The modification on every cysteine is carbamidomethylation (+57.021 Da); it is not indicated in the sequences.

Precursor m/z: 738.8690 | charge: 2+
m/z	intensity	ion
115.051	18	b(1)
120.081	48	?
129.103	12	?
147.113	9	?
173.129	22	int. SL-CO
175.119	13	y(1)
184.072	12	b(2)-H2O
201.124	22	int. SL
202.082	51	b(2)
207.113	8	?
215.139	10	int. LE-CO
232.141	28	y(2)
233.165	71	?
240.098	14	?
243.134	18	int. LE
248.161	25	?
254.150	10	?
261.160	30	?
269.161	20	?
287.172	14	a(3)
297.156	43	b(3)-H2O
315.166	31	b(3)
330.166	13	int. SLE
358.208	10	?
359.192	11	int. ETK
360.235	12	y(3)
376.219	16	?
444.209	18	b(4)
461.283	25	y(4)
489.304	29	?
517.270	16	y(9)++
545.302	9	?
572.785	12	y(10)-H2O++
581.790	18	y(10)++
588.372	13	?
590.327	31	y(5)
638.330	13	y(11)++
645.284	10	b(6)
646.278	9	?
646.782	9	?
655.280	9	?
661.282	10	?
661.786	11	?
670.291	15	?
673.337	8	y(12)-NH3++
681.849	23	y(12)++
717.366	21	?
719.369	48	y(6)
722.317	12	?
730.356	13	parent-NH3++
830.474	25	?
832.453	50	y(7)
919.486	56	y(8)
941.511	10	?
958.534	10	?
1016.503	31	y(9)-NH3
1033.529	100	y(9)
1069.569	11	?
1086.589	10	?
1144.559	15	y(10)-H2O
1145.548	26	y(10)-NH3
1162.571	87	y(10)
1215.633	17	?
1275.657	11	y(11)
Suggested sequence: (carb)-ASLENSLEETKGR, 90%
Mods: carbamylation on the N-terminus | Chemical formula: C59H101N19O25 | Calculated mass: 1475.7216 Da | Mass error: +1.2 ppm | Observed mass: 1475.723 Da

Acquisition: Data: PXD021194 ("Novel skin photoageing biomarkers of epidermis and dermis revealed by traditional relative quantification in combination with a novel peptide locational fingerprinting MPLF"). Sample source (organism): Homo sapiens. Sample details: material: skin epidermis. The protein sample was treated with trypsin for digestion. Mass spectrometer: Q Exactive. Fragmentation method: HCD.